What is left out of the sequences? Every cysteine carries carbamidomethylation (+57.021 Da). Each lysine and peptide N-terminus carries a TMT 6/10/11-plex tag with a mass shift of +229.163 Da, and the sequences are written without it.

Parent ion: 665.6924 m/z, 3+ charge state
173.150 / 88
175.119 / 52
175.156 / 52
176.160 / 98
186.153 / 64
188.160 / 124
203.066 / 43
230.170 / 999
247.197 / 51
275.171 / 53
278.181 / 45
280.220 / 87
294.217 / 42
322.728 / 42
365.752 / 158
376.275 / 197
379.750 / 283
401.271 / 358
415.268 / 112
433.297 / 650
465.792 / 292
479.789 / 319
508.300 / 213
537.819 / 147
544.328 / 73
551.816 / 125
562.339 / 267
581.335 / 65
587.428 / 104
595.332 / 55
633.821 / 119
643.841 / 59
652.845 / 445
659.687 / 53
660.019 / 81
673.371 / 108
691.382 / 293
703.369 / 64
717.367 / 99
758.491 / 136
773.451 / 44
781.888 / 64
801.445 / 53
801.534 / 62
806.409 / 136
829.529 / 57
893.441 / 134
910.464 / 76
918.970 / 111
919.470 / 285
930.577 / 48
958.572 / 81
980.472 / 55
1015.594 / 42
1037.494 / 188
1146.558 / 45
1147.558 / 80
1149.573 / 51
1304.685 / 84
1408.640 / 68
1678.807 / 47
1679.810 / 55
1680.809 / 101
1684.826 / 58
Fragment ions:
mz,ion
376.275,y1 +K
433.297,y2 +G
562.339,y3 +E
691.382,y4 +E
806.409,y5 +D
893.441,y6 +S
980.472,y7 +S
1037.494,y8 +G
1408.640,y12
587.428,b1 +K
294.217,b1^2
322.728,b2^2 +G
758.491,b3 +N
379.750,b3^2
829.529,b4 +A
415.268,b4^2
958.572,b5 +E
479.789,b5^2
1015.594,b6 +G
508.300,b6^2
551.816,b7^2 +S
595.332,b8^2 +S
1304.685,b9 +D
652.845,b9^2
717.367,b10^2 +E
781.888,b11^2 +E
544.328,y3-18
673.371,y4-18
643.841,b9-18^2
801.534,a4
930.577,a5
659.687,precursor-18^3
660.019,precursor-17^3
203.066,SD internal
230.170,tag ion
Peptide call: KGNAEGSSDEEGK 0.99
Mods: only the fixed ones
Calculated mass: 1994.0525 Da
Precursor error: +1.4 ppm
Bond coverage: 12 of 12
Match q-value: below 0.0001
Source protein: Hepatoma-derived growth factor (HDGF, P51858)
Protein's organism: Homo sapiens
Order not shown by the fragments: none

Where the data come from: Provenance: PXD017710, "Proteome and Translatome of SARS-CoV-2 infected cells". Sample species: Homo sapiens. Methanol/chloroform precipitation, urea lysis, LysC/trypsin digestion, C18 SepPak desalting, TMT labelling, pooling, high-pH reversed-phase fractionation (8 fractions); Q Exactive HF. Conditions of this sample: run type: fraction series; material: cells; fraction: 2. Proteins were proteolysed with trypsin. Fragment spectra were generated by HCD and measured on Q Exactive HF.